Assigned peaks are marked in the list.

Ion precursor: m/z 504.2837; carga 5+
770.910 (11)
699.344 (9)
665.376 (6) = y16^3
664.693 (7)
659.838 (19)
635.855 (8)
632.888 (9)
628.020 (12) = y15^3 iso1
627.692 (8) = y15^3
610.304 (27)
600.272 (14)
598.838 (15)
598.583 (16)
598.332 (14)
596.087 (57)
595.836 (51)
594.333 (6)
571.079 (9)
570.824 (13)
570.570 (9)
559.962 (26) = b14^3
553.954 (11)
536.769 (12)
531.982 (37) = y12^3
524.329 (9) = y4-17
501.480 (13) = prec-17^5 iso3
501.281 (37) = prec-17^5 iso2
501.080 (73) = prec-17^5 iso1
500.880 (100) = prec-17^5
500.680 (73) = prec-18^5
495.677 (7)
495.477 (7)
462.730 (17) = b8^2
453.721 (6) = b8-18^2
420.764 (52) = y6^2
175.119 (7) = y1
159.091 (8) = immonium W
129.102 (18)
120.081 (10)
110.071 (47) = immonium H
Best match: HTERITADLQRQLDWLLRPR [high]
Mods: none
Molecular formula: C110H181N37O31
Monoisotopic mass: 2516.3724 Da
Error: +3.8 ppm
Cleavages seen: 5 of 19
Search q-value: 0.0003
Protein: RNA helicase (Amuc_0808, B2UQA6)
Location: 1110-1129
Measured neutral mass: 2516.382 Da
Order not fixed by the main ion series: H1-R4, T6-D8, L9-D14, W15-P19

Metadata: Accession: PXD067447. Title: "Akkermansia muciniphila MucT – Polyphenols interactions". Sample organism: Akkermansia muciniphila ATCC BAA-835. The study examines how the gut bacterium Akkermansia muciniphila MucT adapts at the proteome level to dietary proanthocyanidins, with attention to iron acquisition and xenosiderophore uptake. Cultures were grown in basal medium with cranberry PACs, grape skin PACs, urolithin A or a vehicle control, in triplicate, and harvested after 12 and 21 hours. Sample conditions: strain: MucT (ATCC BAA-835); material: cells; medium: basal medium; treatment: vehicle control; time: 12 h. Protein cleavage by trypsin. Peptides were fragmented with HCD and the spectra were recorded on Orbitrap Exploris 480.